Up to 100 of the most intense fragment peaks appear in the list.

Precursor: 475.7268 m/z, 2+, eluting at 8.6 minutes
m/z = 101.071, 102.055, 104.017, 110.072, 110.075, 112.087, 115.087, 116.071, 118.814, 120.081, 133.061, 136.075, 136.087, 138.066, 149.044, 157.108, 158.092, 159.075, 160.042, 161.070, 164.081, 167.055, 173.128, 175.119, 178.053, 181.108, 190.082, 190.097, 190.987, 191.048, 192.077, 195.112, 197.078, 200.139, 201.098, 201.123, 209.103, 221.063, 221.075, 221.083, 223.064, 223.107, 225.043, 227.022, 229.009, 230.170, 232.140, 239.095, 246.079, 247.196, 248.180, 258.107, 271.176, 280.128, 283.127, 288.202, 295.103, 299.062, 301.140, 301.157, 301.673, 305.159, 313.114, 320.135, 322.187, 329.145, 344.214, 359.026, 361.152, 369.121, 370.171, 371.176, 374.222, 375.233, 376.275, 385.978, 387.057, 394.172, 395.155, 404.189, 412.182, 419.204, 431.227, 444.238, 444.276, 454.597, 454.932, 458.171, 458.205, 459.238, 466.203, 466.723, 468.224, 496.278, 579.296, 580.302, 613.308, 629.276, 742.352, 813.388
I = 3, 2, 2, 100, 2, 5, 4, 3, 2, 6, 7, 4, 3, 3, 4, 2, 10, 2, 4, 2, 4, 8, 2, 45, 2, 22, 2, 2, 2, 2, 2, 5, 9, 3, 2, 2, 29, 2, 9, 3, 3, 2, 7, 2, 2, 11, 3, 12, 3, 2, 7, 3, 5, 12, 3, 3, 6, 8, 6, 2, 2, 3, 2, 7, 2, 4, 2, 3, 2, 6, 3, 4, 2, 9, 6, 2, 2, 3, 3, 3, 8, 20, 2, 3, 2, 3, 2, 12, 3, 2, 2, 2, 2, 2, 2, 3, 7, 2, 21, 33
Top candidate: HAEQYFR
Probability: 0.99
Modifications: none
Cleavages seen: 6 of 6
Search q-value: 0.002
Residues the ladder does not order: none
Peaks accounted for: 101.071 = imm Q, 102.055 = imm E, 110.072 = imm H, 112.087 = imm R-NH3, 120.081 = imm F, 136.075 = imm Y, 157.108 = y1-H2O, 158.092 = y1-NH3, 175.119 = y1, 181.108 = a2, 209.103 = b2, 258.107 = EQ internal, 305.159 = y2-NH3, 320.135 = b3-H2O, 322.187 = y2, 329.145 = AEQ internal, 466.203 = b4, 466.723 = precursor-H2O 2+, 468.224 = y3-NH3, 613.308 = y4, 742.352 = y5, 813.388 = y6

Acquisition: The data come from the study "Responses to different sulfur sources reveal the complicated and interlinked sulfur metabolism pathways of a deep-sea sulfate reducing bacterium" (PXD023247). Sample: Oceanidesulfovibrio marinus. Recorded for this sample: run type: fraction series; strain: CS1; material: cells. Peptides were produced with trypsin as the protease. Note that the data were acquired on Q Exactive Plus with HCD fragmentation.